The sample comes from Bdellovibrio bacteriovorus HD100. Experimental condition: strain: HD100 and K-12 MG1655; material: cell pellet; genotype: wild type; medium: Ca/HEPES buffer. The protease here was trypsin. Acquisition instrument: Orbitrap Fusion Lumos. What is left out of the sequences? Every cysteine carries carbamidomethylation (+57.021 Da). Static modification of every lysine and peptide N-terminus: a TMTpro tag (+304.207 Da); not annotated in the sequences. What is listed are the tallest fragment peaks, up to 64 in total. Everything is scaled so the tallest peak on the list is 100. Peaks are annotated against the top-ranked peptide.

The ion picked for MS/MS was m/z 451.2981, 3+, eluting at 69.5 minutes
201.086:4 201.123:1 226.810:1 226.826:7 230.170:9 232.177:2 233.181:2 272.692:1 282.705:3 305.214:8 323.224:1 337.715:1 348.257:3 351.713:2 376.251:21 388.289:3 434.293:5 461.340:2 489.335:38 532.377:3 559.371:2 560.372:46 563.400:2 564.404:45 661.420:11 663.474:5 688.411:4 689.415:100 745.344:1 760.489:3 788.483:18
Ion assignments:
y(2) +IK: 564.404
y(2)²⁺: 282.705
y(3) +V: 663.474
b(1) +A: 376.251
b(2) +L: 489.335
b(3) +A: 560.372
b(4) +E: 689.415
b(5) +V: 788.483
y(1)-NH3: 434.293
a(1): 348.257
a(2): 461.340
a(3): 532.377
a(4): 661.420
a(5): 760.489
int. AE: 201.086
tag ion: 305.214
Top hit: ALAEVIK
Estimated probability: 0.60
Other contenders: ALAEVLK - 0.30
The sequence fits with Ile and with Leu.
Precursor neutral mass: 1350.872 Da